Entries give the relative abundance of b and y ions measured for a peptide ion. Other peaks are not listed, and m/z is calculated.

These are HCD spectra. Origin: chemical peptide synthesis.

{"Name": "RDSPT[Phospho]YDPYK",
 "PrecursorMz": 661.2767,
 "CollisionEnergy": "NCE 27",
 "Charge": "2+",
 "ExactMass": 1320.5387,
 "x": [147.113, 272.135, 310.176, 359.167, 407.229, 522.256, 637.234, 685.319, 915.324, 963.386, 1012.377, 1050.418, 1175.441],
 "y": [130, 60, 80, 40, 1000, 50, 30, 110, 520, 10, 10, 20, 70],
 "annotation": ["y1", "b2", "y2", "b3", "y3", "y4", "b5", "y5", "b7", "y7", "b8", "y8", "b9"]}

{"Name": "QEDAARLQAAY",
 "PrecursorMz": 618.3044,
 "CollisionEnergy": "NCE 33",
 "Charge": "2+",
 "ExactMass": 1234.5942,
 "x": [182.081, 253.118, 258.108, 324.155, 373.135, 392.701, 456.730, 492.249, 527.767, 671.311, 721.399, 784.395, 792.436, 863.473, 912.453, 978.500, 983.490, 1054.528, 1107.543],
 "y": [1000, 380, 160, 40, 40, 60, 80, 100, 120, 80, 180, 160, 280, 380, 180, 980, 180, 160, 180],
 "annotation": ["y1", "y2", "b2", "y3", "b3", "b7 2+", "b8 2+", "b9 2+", "b10 2+", "b6", "y6", "b7", "y7", "y8", "b8", "y9", "b9", "b10", "y10"]}

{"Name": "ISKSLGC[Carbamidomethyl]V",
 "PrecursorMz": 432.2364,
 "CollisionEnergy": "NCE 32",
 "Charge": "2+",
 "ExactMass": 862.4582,
 "x": [118.086, 201.123, 278.117, 329.218, 335.138, 416.250, 448.222, 529.334, 535.254, 586.356, 663.349, 746.387, 750.381],
 "y": [260, 160, 200, 60, 110, 150, 50, 30, 100, 50, 320, 60, 1000],
 "annotation": ["y1", "b2", "y2", "b3", "y3", "b4", "y4", "b5", "y5", "b6", "y6", "b7", "y7"]}

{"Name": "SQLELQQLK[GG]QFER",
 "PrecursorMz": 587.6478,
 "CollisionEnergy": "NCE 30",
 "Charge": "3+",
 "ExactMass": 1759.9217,
 "x": [175.119, 216.098, 304.162, 329.182, 411.217, 451.230, 458.225, 467.759, 579.289, 595.817, 652.359, 699.367, 716.881, 773.423, 821.426, 934.510, 1062.569, 1190.628, 1303.712],
 "y": [250, 1000, 140, 170, 90, 280, 100, 70, 620, 110, 320, 170, 230, 540, 570, 390, 460, 130, 70],
 "annotation": ["y1", "b2", "y2", "b3", "y5 2+", "y3", "b4", "y6 2+", "y4", "y8 2+", "y9 2+", "b6", "y10 2+", "y11 2+", "y5", "y6", "y7", "y8", "y9"]}

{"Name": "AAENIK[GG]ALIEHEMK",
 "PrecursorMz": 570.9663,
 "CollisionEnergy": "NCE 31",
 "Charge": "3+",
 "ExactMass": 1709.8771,
 "x": [143.081, 147.113, 272.124, 272.631, 278.153, 337.152, 386.167, 393.694, 407.196, 450.236, 485.755, 499.251, 544.255, 606.824, 663.366, 673.297, 717.373, 720.387, 784.909, 786.381, 812.426, 820.427, 899.466, 925.510, 970.503, 1212.641],
 "y": [900, 420, 110, 100, 300, 120, 180, 140, 190, 110, 180, 190, 370, 600, 640, 850, 100, 690, 1000, 810, 260, 450, 570, 130, 850, 210],
 "annotation": ["b2", "y1", "b3", "y4 2+", "y2", "y5 2+", "b4", "y6 2+", "y3", "y7 2+", "y8 2+", "b5", "y4", "y9 2+", "y10 2+", "y5", "b12 2+", "y11 2+", "y12 2+", "y6", "b7", "y13 2+", "y7", "b8", "y8", "y9"]}

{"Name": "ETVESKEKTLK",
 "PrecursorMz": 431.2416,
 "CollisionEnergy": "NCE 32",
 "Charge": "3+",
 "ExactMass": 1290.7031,
 "x": [147.113, 231.098, 260.197, 330.166, 361.245, 373.742, 417.258, 481.779, 489.340, 531.314, 573.306, 581.838, 618.382, 746.477, 833.509, 962.552],
 "y": [698, 76, 170, 94, 264, 226, 1000, 679, 226, 528, 94, 132, 528, 132, 453, 208],
 "annotation": ["y1", "b2", "y2", "b3", "y3", "y6 2+", "y7 2+", "y8 2+", "y4", "y9 2+", "b10 2+", "y10 2+", "y5", "y6", "y7", "y8"]}

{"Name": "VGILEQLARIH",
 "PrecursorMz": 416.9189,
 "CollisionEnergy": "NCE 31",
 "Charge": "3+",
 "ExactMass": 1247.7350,
 "x": [156.077, 157.097, 269.161, 270.181, 369.224, 425.262, 433.746, 490.288, 496.299, 546.830, 547.340, 575.341, 609.383, 737.442, 824.488, 866.484, 979.568, 980.589],
 "y": [690, 310, 150, 100, 170, 270, 280, 760, 840, 120, 60, 540, 860, 1000, 100, 860, 330, 180],
 "annotation": ["y1", "b2", "y2", "b3", "y6 2+", "y3", "y7 2+", "y8 2+", "y4", "y9 2+", "b10 2+", "y10 2+", "y5", "y6", "b8", "y7", "y8", "b9"]}

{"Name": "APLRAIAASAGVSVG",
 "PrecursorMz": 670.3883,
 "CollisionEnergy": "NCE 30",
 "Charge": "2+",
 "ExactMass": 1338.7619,
 "x": [169.097, 175.108, 262.140, 282.181, 361.208, 382.742, 426.259, 438.282, 461.777, 490.288, 509.319, 539.822, 576.299, 583.338, 622.404, 693.441, 764.478, 851.510, 922.547, 979.568, 1078.637, 1165.669],
 "y": [126, 184, 253, 34, 34, 34, 161, 34, 172, 621, 46, 115, 46, 333, 299, 241, 437, 345, 425, 1000, 575, 276],
 "annotation": ["b2", "y2", "y3", "b3", "y4", "b8 2+", "b9 2+", "b4", "b10 2+", "b11 2+", "b5", "b12 2+", "y7", "b13 2+", "b6", "b7", "b8", "b9", "b10", "b11", "b12", "b13"]}